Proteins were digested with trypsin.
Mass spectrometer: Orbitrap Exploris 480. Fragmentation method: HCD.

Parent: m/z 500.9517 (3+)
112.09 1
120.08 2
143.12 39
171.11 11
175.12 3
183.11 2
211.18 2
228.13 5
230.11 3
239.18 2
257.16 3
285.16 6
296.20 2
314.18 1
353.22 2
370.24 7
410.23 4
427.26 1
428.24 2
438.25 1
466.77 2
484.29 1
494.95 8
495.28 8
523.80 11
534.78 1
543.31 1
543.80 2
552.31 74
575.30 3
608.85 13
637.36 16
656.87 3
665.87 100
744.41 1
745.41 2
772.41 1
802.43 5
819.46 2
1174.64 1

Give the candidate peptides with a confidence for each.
{"GLGGLGGGLGGLFGGRR": 0.99}

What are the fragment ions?
* 112.09 = imm R-17
* 120.08 = imm F
* 143.12 = a2
* 171.11 = b2
* 175.12 = y1
* 228.13 = b3
* 257.16 = a4
* 285.16 = b4
* 410.23 = y8^2
* 428.24 = y4-17
* 466.77 = y9^2
* 494.95 = parent-18^3
* 495.28 = y10^2
* 523.80 = y11^2
* 552.31 = y12^2
* 575.30 = y5-17
* 608.85 = y13^2
* 637.36 = y14^2
* 665.87 = y15^2
* 745.41 = y7-17
* 802.43 = y8-17
* 819.46 = y8

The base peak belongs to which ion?
That peak, m/z 665.87, is y15^2: the last 15 residues (GGLGGGLGGLFGGRR), charge 2+.

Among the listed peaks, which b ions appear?
b2, b3 and b4.

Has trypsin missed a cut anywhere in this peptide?
The chain stayed uncut after R16, which makes 1.

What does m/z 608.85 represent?
The peak at m/z 608.85 is the ion y13^2, which here means the last 13 residues (LGGGLGGLFGGRR), charge 2+.